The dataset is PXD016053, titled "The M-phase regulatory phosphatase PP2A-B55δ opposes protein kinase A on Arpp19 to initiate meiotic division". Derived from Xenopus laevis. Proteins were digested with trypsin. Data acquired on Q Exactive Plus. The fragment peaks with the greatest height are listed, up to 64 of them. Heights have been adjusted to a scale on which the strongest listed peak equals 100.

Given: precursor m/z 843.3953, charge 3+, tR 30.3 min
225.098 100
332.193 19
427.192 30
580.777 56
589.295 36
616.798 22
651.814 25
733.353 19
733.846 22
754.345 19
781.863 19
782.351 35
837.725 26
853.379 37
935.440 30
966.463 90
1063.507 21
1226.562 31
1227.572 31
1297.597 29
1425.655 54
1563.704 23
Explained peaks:
b2: 225.098
y3: 332.193
b9^2: 427.192
b12^2: 580.777
y6: 589.295
b14^2: 651.814
b15^2: 733.353
a8: 754.345
y16^2: 781.863
b8: 782.351
p-NH3^3: 837.725
b9: 853.379
y10: 935.440
b10: 966.463
y11: 1063.507
y12: 1226.562
y12 13C: 1227.572
y13: 1297.597
y15: 1425.655
Best candidate: HSDAASNVALHGAAYQSSTAGEANAK
Certainty: highly likely
Next best: none
Theoretical neutral mass: 2527.1688 Da; Mass error: -1.9 ppm; Bond coverage: 12 of 25; Neutral mass: 2527.164 Da